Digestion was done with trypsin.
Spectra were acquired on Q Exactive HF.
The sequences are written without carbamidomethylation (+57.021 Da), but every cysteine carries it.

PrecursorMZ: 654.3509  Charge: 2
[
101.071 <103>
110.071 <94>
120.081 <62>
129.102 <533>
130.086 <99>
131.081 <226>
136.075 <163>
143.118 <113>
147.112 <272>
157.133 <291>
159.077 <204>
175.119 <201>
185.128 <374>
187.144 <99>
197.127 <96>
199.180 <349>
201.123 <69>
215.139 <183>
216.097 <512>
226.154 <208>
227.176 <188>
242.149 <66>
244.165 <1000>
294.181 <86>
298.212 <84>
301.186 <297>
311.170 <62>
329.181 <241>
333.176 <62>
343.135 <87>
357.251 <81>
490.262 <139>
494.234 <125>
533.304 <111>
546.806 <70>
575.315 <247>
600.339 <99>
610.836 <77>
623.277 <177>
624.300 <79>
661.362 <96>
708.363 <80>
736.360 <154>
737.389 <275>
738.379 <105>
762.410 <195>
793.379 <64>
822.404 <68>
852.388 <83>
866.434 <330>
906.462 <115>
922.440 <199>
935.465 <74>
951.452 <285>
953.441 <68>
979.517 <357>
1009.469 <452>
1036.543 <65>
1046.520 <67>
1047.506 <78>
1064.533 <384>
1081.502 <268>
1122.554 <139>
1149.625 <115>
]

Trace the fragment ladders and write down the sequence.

The precursor at m/z 654.3509 with charge 2+ has a neutral mass of 1306.687 Da.

Beginning at water plus a proton (19.018), read the y ions from the C-terminus:
y1 147.112: +128.094 = K
y2 244.165: +97.053 = P
y3 357.251: +113.086 = L/I
y5 600.339: +243.088 = possibly D + Q, or E + N, or G + W (order not shown)
y6 737.389: +137.050 = H
y7 866.434: +129.045 = E
y8 979.517: +113.083 = L/I
y10 1149.625: +170.108 = possibly A + V, or G + L/I (order not shown)
Delta (MH+ - last y): 158.07 = possibly A + S, or G + T (order not shown)

b ladder, read from the N-terminal end, beginning with a proton (1.007):
b2 159.077: +158.070 = possibly A + S, or G + T (order not shown)
b3 216.097: +57.020 = G
b4 329.181: +113.084 = L/I
b(n) 708.363: +379.182 = residues left unassigned
b(n) 822.404: +114.041 = N
b(n) 951.452: +129.048 = E
b(n) 1064.533: +113.081 = L/I
Taking water and the last b ion from MH+ leaves 225.15 = possibly K + P (order not shown)

From these steps alone: {158.070}GLLEHNELPK. Read L as L or I.

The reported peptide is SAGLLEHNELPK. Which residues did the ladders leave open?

Gap 158.070 -> SA (158.069)
Calculated mass 1306.688 Da; observed 1306.687 Da.

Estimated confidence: 0.99
Matched peaks: 147.112 is y_1 +K, 244.165 is y_2 +P, 357.251 is y_3 +L, 600.339 is y_5 +NE, 737.389 is y_6 +H, 866.434 is y_7 +E, 979.517 is y_8 +L, 490.262 is y_8(2+), 546.806 is y_9(2+) +L, 1149.625 is y_10 +G, 575.315 is y_10(2+), 610.836 is y_11(2+) +A, 159.077 is b_2 +SA, 216.097 is b_3 +G, 329.181 is b_4 +L, 708.363 is b_7 +LEH, 822.404 is b_8 +N, 951.452 is b_9 +E, 1064.533 is b_10 +L, 129.102 is y_1-H2O, 130.086 is y_1-NH3, 226.154 is y_2-H2O, 311.170 is b_4-H2O, 1046.520 is b_10-H2O, 1047.506 is b_10-NH3, 131.081 is a_2, 301.186 is a_4, 1036.543 is a_10, 199.180 is int. LL-CO, 227.176 is int. LL, 242.149 is int. AGL, 494.234 is int. LEHN, 110.071 is imm. H
Probably mixed in: ALLSCTQSTAVR [z=2] - 175.119 is y_1, 185.128 is b_2, 298.212 is b_3, 533.304 is y_5, 661.362 is y_6, 762.410 is y_7, 922.440 is y_8, 1009.469 is y_9, 1122.554 is y_10